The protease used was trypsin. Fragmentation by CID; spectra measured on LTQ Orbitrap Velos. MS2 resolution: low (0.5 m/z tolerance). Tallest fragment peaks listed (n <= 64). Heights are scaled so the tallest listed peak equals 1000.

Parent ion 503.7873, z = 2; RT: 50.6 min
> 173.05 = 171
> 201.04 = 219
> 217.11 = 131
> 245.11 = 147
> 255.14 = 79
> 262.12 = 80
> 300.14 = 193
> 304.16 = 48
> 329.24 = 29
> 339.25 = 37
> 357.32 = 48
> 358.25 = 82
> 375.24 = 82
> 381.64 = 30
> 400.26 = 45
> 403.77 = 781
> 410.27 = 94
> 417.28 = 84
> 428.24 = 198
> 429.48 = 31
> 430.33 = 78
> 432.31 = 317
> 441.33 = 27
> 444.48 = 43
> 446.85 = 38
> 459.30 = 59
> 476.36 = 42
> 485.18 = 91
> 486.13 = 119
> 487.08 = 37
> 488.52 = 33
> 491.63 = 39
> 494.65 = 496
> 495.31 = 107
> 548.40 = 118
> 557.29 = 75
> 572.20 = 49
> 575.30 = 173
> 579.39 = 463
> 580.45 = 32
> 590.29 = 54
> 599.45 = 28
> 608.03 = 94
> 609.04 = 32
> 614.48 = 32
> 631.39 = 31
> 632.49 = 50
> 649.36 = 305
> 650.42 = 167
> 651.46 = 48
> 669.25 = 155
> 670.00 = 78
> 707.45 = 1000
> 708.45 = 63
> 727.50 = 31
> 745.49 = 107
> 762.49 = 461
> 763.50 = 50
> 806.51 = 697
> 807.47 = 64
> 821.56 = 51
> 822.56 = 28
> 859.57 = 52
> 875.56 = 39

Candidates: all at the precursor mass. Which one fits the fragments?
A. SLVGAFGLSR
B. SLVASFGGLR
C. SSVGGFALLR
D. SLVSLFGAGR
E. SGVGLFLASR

Pick A, SLVGAFGLSR. In terms of matched b and y ions, the counts are 15 for A, 5 for B, 0 for C, 5 for D and 3 for E.

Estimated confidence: 0.99
Peak annotations: 173.05 -> a2; 201.04 -> b2; 245.11 -> y2-17; 262.12 -> y2; 300.14 -> b3; 329.24 -> a4; 339.25 -> b4-18; 358.25 -> y3-17; 375.24 -> y3; 400.26 -> a5; 403.77 -> y8^2+; 410.27 -> b5-18; 428.24 -> b5; 432.31 -> y4; 494.65 -> p-18^2+; 557.29 -> b6-18; 575.30 -> b6; 579.39 -> y5; 580.45 -> y5 M+1; 614.48 -> b7-18; 650.42 -> y6; 651.46 -> y6 M+1; 707.45 -> y7; 708.45 -> y7 M+1; 727.50 -> b8-18; 745.49 -> b8; 806.51 -> y8; 807.47 -> y8 M+1